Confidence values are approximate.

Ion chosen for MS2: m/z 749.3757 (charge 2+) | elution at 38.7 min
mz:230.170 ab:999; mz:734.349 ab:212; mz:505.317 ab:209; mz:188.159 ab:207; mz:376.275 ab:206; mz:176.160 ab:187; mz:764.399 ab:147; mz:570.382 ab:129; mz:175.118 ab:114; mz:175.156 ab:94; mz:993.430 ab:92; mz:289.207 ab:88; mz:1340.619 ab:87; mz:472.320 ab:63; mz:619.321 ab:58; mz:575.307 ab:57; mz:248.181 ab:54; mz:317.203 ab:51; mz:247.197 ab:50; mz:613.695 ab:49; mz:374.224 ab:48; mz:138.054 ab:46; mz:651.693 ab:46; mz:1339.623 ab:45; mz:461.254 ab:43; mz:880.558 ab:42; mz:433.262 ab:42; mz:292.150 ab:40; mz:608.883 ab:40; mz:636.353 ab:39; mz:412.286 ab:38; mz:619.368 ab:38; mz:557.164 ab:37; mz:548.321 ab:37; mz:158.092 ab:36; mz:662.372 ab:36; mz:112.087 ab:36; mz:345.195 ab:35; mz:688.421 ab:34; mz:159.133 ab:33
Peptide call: [TMT6plex]-SGSGTDGSDEK[TMT6plex] - firm
Mods: a TMT 6/10/11-plex tag on the N-terminus and a TMT 6/10/11-plex tag on K11; Monoisotopic mass: 1496.7360 Da; Mass error: +0.5 ppm; Intensity explained: 56%; Organism: Homo sapiens; Order not shown by the fragments: G4-T5, G7-D9
Annotation: {"tag ion": 230.170, "b6": 734.349, "y2": 505.317, "y1": 376.275, "y5": 764.399, "b9": 993.430, "a1": 289.207, "b5": 619.321, "b1": 317.203, "b2": 374.224, "b3": 461.254, "a3": 433.262}

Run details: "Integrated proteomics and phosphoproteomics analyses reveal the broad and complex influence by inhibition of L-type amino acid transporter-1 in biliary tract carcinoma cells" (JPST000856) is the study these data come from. The sample material stems from Homo sapiens. Recorded for this sample: strain: KKU-213; material: biliary tract cancer cells; extract: whole proteome. The peptides come from proteins digested with trypsin. Mass spectrometer: Q Exactive.